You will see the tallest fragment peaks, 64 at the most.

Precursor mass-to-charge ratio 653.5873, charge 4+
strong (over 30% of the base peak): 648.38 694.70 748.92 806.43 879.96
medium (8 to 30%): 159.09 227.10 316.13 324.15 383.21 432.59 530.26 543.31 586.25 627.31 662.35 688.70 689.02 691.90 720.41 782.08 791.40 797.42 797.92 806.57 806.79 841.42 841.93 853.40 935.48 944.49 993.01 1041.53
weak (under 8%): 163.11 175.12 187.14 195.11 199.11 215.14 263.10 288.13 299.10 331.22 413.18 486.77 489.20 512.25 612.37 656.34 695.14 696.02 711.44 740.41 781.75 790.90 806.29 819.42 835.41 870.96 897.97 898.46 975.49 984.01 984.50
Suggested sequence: LTWEPPEFDGGSPILHYVLERR 99%
Elemental formula: C121H179N31O34
Precursor mass error: -1.1 ppm
Intensity explained: 81%
Protein: Titin (Ttn, A2ASS6)
Marked peaks: 748.92: y_13²⁺ | 694.70: y_18³⁺ | 806.43: y_14²⁺ | 648.38: y_10²⁺ | 879.96: y_15²⁺ | 324.15: int. EPP | 720.41: y_12²⁺ | 853.40: b_7 | 159.09: Imm-W | 993.01: y_17²⁺ | 586.25: int. PPEFD | 935.48: y_16-H2O²⁺ | 383.21: b_3-H2O | 944.49: y_16²⁺ | 662.35: y_17³⁺ | 530.26: b_4 | 691.90: y_11²⁺ | 627.31: b_5 | 432.59: y_10³⁺ | 797.92: y_14-NH3²⁺ | 1041.53: y_18²⁺ | 316.13: int. WE | 543.31: y_8²⁺ | 797.42: y_14-H2O²⁺ | 227.10: int. EP | 187.14: a_2 | 215.14: b_2 | 288.13: int. TW | 175.12: y_1 | 263.10: int. FD | 331.22: y_2 | 512.25: b_4-H2O | 195.11: int. PP | 740.41: y_13-NH3²⁺ | 870.96: y_15-H2O²⁺ | 984.50: y_17-NH3²⁺ | 413.18: int. WEP | 199.11: int. EP-CO | 486.77: y_7²⁺ | 489.20: int. PEFD | 984.01: y_17-H2O²⁺

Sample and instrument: Source species: Mus musculus. Proteolysis: trypsin. Acquired on Orbitrap Fusion Lumos with HCD.